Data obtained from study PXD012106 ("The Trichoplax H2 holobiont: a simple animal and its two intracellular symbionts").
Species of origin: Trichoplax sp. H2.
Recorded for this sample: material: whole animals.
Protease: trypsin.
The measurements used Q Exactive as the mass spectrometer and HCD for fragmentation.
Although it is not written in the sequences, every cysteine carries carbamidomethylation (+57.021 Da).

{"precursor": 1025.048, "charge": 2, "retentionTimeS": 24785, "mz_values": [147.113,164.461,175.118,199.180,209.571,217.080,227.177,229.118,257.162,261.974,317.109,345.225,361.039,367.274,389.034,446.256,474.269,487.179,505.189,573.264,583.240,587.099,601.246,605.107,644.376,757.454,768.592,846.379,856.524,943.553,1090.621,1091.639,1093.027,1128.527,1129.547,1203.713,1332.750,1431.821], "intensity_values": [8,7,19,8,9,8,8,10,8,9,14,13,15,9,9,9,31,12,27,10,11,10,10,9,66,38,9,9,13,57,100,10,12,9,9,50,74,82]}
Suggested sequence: STSNDIVEIFSVLGIEAVR
Estimated confidence: high
Could also be: none in contention
Modified residues: none; Molecular formula: C90H149N23O31; Monoisotopic mass: 2048.0790 Da; Matched intensity: 77%; Backbone bonds with an ion: 12 of 18; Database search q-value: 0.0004; Protein match: DNA-directed RNA polymerase subunit (TRIADDRAFT_49721, B3RM26); Residues: 1336-1354; Precursor neutral mass: 2048.081 Da; Order taken from the database: S1-D5, G14-I15, A17-V18
Ions assigned: 1090.621 -> y10; 1431.821 -> y13; 1332.750 -> y12; 644.376 -> y6; 943.553 -> y9; 1203.713 -> y11; 757.454 -> y7; 474.269 -> y4; 505.189 -> b5; 175.118 -> y1; 317.109 -> int(SND); 345.225 -> y3; 856.524 -> y8; 487.179 -> b5-H2O; 229.118 -> int(DI); 601.246 -> b6-NH3; 846.379 -> b8; 257.162 -> y2-NH3